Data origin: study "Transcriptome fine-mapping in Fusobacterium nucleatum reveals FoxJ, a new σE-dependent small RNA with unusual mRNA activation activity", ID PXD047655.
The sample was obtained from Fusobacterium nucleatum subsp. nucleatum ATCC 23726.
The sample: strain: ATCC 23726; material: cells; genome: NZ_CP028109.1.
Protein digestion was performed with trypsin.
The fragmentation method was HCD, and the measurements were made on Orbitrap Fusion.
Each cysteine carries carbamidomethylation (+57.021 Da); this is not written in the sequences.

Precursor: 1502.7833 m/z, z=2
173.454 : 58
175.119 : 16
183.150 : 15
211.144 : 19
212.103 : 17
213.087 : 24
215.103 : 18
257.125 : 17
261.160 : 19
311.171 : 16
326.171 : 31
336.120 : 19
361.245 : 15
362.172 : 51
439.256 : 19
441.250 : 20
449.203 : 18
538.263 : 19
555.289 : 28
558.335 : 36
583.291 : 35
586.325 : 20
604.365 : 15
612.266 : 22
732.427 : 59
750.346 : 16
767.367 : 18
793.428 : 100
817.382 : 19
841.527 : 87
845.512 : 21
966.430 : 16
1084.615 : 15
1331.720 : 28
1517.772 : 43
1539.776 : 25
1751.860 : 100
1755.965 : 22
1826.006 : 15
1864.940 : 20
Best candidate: IAQQNPDILFIPDYYEQDGLIAIQAR
Probability: 90%
Mods: none; Elemental formula: C137H210N34O42; Explained intensity: 40%; Bond coverage: 10 of 25; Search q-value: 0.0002; Protein match: Receptor family ligand-binding protein (HMPREF0397_0475, D5RB90); Measured neutral mass: 3003.552 Da
What each peak is:
173.454 : 58 ?
175.119 : 16 y1
183.150 : 15 ?
211.144 : 19 ?
212.103 : 17 ?
213.087 : 24 ?
215.103 : 18 ?
257.125 : 17 ?
261.160 : 19 ?
311.171 : 16 ?
326.171 : 31 internal PDI
336.120 : 19 ?
361.245 : 15 ?
362.172 : 51 ?
439.256 : 19 internal PDIL
441.250 : 20 b4
449.203 : 18 ?
538.263 : 19 b5-NH3
555.289 : 28 b5
558.335 : 36 y5
583.291 : 35 ?
586.325 : 20 internal PDILF
604.365 : 15 ?
612.266 : 22 ?
732.427 : 59 ?
750.346 : 16 b7-NH3
767.367 : 18 b7
793.428 : 100 ?
817.382 : 19 ?
841.527 : 87 y8
845.512 : 21 ?
966.430 : 16 ?
1084.615 : 15 y10
1331.720 : 28 ?
1517.772 : 43 ?
1539.776 : 25 y13
1751.860 : 100 y15
1755.965 : 22 ?
1826.006 : 15 ?
1864.940 : 20 y16
Another precursor seems to contribute: DVFIGSDTMLVAPVNIGDNSLIGAGSVITK (2+, m/z 1502.29): 215.103 = b2 | 361.245 = y3 | 362.172 = b3 | 604.365 = y6 | 732.427 = y8 | 845.512 = y9 | 966.430 = b9 | 1331.720 = y14 | 1826.006 = y19